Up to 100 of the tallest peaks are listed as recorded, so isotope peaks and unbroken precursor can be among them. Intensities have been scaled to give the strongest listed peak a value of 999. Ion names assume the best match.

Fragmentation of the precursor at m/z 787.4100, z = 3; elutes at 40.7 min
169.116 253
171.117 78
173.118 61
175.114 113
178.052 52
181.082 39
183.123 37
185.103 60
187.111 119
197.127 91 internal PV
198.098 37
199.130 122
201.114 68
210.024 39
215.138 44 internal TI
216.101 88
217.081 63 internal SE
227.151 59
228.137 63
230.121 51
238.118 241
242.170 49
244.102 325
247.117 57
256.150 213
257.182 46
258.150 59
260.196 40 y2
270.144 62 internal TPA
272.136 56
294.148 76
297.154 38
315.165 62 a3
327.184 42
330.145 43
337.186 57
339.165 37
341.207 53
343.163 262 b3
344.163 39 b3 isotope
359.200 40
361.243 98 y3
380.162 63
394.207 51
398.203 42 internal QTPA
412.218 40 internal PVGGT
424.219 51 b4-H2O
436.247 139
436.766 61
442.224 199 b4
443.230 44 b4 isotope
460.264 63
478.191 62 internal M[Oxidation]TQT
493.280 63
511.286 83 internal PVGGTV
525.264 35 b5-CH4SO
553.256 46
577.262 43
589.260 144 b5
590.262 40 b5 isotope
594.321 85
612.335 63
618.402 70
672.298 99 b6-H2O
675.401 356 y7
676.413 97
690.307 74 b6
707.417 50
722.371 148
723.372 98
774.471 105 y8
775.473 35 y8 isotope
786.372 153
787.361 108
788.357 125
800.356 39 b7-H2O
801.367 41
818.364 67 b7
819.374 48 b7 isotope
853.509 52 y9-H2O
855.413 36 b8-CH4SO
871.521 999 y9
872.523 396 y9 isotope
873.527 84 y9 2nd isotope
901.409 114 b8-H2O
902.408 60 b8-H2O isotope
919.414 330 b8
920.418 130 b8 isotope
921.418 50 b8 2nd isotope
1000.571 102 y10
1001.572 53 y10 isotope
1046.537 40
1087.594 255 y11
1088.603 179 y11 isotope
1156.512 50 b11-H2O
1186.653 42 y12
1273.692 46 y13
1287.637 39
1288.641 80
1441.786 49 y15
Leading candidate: [Carbamyl]-ADIVM[Oxidation]TQTPASVSEPVGGTVTIK
Confidence: strong, 85%
PTMs: carbamylation on the N-terminus and oxidation on M5
Molecular formula: C100H170N26O37S
Calculated mass: 2359.1941 Da
Precursor error: +6.0 ppm
Intensity explained: 54%
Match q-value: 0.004
Observed mass: 2359.208 Da

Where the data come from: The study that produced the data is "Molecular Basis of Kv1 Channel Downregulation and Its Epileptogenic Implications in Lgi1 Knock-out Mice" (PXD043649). The sample originates from Mus musculus. Sample details: extract: anti-Kv1.2 immunoprecipitate (CHAPS-solubilised). The digest was prepared with trypsin. Which instrument? Q Exactive.